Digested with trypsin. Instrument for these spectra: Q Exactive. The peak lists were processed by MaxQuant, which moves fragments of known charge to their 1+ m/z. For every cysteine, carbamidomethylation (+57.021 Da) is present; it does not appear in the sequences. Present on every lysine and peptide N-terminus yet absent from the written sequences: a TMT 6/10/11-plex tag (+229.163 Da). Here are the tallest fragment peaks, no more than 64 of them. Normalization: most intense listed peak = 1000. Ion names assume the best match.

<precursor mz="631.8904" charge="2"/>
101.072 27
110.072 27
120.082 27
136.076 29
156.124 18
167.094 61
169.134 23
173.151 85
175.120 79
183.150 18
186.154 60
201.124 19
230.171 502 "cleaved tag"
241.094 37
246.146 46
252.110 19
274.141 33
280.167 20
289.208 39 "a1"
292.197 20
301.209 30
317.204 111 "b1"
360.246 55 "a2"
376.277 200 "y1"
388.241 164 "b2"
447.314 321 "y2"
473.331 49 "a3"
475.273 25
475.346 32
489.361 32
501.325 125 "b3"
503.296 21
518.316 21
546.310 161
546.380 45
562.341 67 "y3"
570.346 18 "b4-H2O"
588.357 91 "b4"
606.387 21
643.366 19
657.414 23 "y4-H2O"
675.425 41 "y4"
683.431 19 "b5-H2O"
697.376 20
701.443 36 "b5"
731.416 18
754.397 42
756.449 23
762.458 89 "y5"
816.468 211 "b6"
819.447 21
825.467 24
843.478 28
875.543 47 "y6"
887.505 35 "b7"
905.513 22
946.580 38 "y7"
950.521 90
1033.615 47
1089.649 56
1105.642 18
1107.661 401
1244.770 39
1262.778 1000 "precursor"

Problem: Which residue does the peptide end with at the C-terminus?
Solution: Lysine [K].

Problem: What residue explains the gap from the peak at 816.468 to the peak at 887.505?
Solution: The match is alanine (A): gap 71.037, residue mass 71.037.

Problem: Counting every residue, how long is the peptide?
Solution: Residues: 8.

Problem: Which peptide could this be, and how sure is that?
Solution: SALSLDAK
P(correct): 99%
Lower-ranked matches: none